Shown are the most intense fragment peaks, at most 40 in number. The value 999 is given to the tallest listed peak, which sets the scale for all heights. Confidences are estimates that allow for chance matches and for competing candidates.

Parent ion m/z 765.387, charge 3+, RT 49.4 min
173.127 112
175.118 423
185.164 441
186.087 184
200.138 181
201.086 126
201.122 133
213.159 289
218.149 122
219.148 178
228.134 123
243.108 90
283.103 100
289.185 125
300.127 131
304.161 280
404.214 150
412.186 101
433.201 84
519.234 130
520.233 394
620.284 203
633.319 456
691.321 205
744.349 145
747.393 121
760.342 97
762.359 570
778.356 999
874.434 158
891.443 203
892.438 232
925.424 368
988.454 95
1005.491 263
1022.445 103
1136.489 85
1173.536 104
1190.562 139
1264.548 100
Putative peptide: LVAEQTSYLVGQNISATDDAAK - very strong, 99%
Mods: none
Molecular formula: C98H160N26O37
Intensity explained: 58%
Bonds covered: 12 of 21
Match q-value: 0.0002
Precursor neutral mass: 2293.139 Da
Order not shown by the fragments: L1-V2, A3-Y8, L9-V10, G11-Q12, A21-K22
Peaks accounted for:
185.164: a2
186.087: internal GQ
200.138: y2-H2O
201.086: internal AE
201.122: y2-NH3
213.159: b2
218.149: y2
228.134: internal NI
243.108: internal QN
289.185: y3
300.127: internal GQN
404.214: y4
519.234: y5
620.284: y6
691.321: y7
760.342: y8-H2O
778.356: y8
874.434: b8-H2O
891.443: y9
892.438: b8
988.454: y10-NH3
1005.491: y10
1173.536: y12-NH3
1190.562: y12

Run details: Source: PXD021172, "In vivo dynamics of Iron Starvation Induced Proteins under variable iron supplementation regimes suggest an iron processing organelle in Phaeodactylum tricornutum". Sample species: Phaeodactylum tricornutum. The sample: material: cells. enzyme=trypsin. Which instrument? Q Exactive Plus.